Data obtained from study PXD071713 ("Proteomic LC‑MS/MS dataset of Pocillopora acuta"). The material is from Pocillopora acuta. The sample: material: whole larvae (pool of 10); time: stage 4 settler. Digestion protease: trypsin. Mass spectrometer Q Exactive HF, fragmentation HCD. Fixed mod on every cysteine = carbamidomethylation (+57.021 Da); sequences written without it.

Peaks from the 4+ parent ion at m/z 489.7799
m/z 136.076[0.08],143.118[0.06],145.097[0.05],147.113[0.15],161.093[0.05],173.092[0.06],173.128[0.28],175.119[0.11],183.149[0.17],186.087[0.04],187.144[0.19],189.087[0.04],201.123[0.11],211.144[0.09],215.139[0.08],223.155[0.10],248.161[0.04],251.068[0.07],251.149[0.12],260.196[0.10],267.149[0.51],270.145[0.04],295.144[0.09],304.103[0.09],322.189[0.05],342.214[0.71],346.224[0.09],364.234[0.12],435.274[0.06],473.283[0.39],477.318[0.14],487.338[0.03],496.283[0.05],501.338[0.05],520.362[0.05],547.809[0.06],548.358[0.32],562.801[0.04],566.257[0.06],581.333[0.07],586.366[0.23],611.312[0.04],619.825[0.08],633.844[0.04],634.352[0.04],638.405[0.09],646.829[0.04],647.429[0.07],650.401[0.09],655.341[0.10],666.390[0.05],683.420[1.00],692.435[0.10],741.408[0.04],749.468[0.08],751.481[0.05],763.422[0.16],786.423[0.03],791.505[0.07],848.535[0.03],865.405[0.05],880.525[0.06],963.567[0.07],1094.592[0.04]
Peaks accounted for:
147.113  y1
187.144  y3²⁺
223.155  a2
251.149  b2
260.196  y2
346.224  b3-H2O
364.234  b3
477.318  b4
496.283  y8-H2O²⁺
501.338  y4
520.362  a5
548.358  b5
562.801  y9²⁺
611.312  y10-NH3²⁺
619.825  y10²⁺
638.405  y5
646.829  y11-NH3²⁺
647.429  b6
655.341  y11²⁺
751.481  y6
880.525  y7
Top candidate: HILLAVANDEELHQLLK, 99%
PTMs: none
Formula: C88H146N24O26
Calculated monoisotopic mass: 1955.0840 Da
Precursor error: +3.3 ppm
Share of listed intensity explained: 27%
Bond coverage: 14 of 16
Observed mass: 1955.090 Da
Looks chimeric with: TVTAMDVVYALKR, 3+, precursor 489.61. Ions: y1 175.119, b2 201.123, y4 487.338, y5 650.401, y6 749.468, y7 848.535, y8 963.567